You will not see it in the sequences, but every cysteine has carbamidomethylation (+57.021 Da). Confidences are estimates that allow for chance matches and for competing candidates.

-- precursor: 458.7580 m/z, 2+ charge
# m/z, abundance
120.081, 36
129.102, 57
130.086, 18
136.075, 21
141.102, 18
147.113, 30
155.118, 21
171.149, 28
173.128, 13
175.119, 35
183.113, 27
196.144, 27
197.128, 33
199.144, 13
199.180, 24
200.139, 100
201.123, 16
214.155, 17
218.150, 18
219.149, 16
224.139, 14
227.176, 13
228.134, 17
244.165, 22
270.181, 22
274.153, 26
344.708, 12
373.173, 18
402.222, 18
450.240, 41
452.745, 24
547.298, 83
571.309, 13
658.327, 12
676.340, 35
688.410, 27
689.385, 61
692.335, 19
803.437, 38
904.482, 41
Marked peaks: y1+ = 147.113, y2+ = 218.150, y7+ = 689.385, b2+ = 228.134, y1-H2O+ = 129.102, y1-NH3+ = 130.086, y2-NH3+ = 201.123, a2+ = 200.139, prec-NH3++ = 450.240, internal-GSID = 373.173
First choice: NLGSIDVAK, probability 0.60
Observed mass: 915.501 Da

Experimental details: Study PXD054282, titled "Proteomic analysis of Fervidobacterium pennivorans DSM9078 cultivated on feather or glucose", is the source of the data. Species: Fervidobacterium pennivorans DSM 9078. Sample conditions: strain: DSM 9078; genome: CP003260. The protease here was trypsin. Spectrometer: Orbitrap Exploris 480.